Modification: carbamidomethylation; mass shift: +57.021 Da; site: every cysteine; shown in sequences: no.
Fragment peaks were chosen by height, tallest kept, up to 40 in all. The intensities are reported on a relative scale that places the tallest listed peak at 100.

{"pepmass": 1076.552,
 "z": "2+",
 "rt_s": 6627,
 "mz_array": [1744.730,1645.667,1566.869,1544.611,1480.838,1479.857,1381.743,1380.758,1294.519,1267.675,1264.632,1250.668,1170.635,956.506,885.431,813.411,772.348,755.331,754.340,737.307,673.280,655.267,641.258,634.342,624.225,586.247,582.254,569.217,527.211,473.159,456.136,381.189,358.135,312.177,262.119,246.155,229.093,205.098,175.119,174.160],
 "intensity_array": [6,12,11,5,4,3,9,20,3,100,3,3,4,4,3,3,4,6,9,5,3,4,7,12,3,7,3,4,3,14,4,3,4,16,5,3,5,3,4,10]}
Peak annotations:
  175.119 y1
  312.177 y2
  813.411 y7
  1170.635 y10
  1267.675 y11
  634.342 y11²⁺
  1380.758 y12
  1566.869 y14
  229.093 b2
  358.135 b3
  473.159 b4
  586.247 b5
  673.280 b6
  772.348 b7
  885.431 b8
  1250.668 y11-NH3
  456.136 b4-NH3
  569.217 b5-NH3
  655.267 b6-H2O
  754.340 b7-H2O
  755.331 b7-NH3
Proposed sequence: NNEDISVIPPLFTVSVDHR
Estimated confidence: near certain, 99%
Lower-ranked matches: n/a
Modified residues: none
Elemental formula: C95H150N26O31
Explained intensity: 72%
Precursor neutral mass: 2151.089 Da
Order not shown by the fragments: P10-F12, T13-D17

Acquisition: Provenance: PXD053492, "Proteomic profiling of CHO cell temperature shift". Biological source: Cricetulus griseus. The sample: strain: CHO-K1 (monoclonal antibody producing); material: cells; medium: SFM-II; treatment: temperature shift to 31 °C. The proteins were cleaved with trypsin. Fragmentation was carried out by HCD, with Orbitrap Eclipse as the instrument.